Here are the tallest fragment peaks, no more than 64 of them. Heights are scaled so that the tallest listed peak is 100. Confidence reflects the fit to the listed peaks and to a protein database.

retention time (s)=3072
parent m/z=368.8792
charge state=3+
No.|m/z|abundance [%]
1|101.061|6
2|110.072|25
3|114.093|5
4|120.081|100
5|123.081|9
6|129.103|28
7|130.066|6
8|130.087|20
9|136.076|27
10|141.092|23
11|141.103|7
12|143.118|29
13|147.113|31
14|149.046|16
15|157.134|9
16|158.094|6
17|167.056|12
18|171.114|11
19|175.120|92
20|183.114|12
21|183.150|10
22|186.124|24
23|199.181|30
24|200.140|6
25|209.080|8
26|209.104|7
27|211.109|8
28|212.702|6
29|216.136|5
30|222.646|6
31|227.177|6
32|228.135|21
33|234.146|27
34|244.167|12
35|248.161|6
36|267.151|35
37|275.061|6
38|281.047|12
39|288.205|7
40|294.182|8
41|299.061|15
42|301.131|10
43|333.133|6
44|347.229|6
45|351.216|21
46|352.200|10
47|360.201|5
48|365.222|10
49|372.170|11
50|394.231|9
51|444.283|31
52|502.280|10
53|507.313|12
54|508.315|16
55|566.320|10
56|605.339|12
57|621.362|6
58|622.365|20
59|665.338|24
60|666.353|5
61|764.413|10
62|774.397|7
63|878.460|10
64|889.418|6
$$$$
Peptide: LLNVYHAFK, probability 0.99
Precursor error: +2.7 ppm | Backbone bonds with an ion: 7 of 8 | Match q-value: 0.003 | Taxon: Homo sapiens | Neutral mass: 1103.616 Da
Ions assigned: Imm-H (110.072), Imm-F (120.081), y1-H2O (129.103), y1-NH3 (130.087), Imm-Y (136.076), y1 (147.113), y3^2+ (183.114), a2 (199.181), b2 (227.177), y2 (294.182), y3 (365.222), internal YHA (372.170), y4 (502.280), y5 (665.338), y6 (764.413), y7 (878.460)

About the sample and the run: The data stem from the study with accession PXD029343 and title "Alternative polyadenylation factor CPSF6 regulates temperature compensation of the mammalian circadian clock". The sample derives from Homo sapiens. Sample details: strain: U-2 OS; material: cells. Protease for the digest: trypsin. The measurements used Q Exactive HF as the mass spectrometer and HCD for fragmentation.